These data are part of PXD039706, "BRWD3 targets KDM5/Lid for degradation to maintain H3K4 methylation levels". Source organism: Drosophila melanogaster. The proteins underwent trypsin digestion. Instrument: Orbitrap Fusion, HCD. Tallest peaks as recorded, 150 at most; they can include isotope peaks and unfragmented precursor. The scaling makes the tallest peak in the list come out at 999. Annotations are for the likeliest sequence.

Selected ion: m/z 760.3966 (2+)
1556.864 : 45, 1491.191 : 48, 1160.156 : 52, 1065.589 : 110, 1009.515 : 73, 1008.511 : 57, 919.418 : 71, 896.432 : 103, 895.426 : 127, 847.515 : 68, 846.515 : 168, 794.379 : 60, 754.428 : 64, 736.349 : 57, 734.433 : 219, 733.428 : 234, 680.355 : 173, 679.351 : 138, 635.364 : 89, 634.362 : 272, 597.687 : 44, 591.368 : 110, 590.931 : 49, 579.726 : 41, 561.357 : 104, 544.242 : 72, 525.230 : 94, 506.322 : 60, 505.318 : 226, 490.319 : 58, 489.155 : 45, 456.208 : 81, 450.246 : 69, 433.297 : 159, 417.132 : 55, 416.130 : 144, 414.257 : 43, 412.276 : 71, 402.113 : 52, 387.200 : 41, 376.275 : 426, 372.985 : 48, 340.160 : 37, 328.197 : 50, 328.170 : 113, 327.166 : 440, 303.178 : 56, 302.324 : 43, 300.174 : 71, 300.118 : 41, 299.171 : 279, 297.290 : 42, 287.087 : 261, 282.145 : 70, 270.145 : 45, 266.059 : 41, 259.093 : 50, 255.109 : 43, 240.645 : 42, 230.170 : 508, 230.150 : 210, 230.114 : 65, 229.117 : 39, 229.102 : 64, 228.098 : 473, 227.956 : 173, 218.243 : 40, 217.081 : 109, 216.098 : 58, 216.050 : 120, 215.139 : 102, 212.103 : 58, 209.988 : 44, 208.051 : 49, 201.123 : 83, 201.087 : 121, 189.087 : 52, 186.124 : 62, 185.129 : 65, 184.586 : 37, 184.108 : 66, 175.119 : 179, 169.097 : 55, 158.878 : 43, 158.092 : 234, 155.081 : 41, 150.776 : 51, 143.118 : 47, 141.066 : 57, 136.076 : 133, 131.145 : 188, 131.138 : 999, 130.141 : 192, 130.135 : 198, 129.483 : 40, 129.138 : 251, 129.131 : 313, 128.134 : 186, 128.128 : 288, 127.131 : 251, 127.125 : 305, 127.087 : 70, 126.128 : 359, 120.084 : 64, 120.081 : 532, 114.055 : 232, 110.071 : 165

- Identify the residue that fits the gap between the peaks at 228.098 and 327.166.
  A difference of 99.068 is observed; it matches valine (V), residue mass 99.068.

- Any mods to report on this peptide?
  Yes, the peptide has acetylation on the N-terminus and a TMT 6/10/11-plex tag on K11.

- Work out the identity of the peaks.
  376.275 [y1], 505.318 [y2], 634.362 [y3], 733.428 [y4], 846.515 [y5], 114.055 [b1], 228.098 [b2], 327.166 [b3], 456.208 [b4], 525.230 [b5-H2O], 299.171 [a3], 230.170 [intact tag], 126.128 [reporter ion], 127.125 [reporter ion], 127.131 [reporter ion], 128.128 [reporter ion], 128.134 [reporter ion], 129.131 [reporter ion], 129.138 [reporter ion], 130.135 [reporter ion], 130.141 [reporter ion], 131.138 [reporter ion], 131.145 [reporter ion], 229.102 [b2 isotope], 300.174 [a3 isotope], 328.170 [b3 isotope], 506.322 [y2 isotope], 635.364 [y3 isotope], 734.433 [y4 isotope], 847.515 [y5 isotope]

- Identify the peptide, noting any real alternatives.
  {"(ac)-ANVESMIVEEK(tmt)": "99%"}

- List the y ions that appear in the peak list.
  y1, y2, y3, y4 and y5.

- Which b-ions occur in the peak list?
  b1, b2, b3 and b4.

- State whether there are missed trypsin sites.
  No missed sites.